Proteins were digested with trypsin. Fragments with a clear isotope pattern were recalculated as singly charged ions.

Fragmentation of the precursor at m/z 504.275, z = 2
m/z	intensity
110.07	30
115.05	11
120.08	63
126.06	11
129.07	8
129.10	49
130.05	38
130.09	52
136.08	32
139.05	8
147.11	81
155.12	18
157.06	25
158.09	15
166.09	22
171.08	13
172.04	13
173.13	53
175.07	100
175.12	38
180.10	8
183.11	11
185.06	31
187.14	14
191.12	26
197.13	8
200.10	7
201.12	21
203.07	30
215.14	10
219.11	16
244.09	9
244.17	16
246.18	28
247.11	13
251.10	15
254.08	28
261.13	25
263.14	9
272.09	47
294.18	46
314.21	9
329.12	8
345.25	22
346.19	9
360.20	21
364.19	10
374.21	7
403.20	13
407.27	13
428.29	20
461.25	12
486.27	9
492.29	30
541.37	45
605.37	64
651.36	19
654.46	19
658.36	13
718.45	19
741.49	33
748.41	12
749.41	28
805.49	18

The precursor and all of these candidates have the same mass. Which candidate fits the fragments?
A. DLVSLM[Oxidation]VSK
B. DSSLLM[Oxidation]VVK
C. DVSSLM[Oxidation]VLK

Option B.

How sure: 99%
Peak annotations: 175.07 (a2); 147.11 (y1); 605.37 (y5); 130.09 (y1-NH3); 129.10 (y1-H2O); 272.09 (b3-H2O); 541.37 (y5-CH4SO); 741.49 (y7-CH4SO); 185.06 (b2-H2O); 492.29 (y4); 203.07 (b2); 246.18 (y2); 345.25 (y3); 360.20 (int LM[Oxidation]V); 428.29 (y4-CH4SO); 654.46 (y6-CH4SO); 718.45 (y6); 805.49 (y7); 461.25 (int SLLM[Oxidation]); 314.21 (int SLL); 374.21 (int LLM[Oxidation])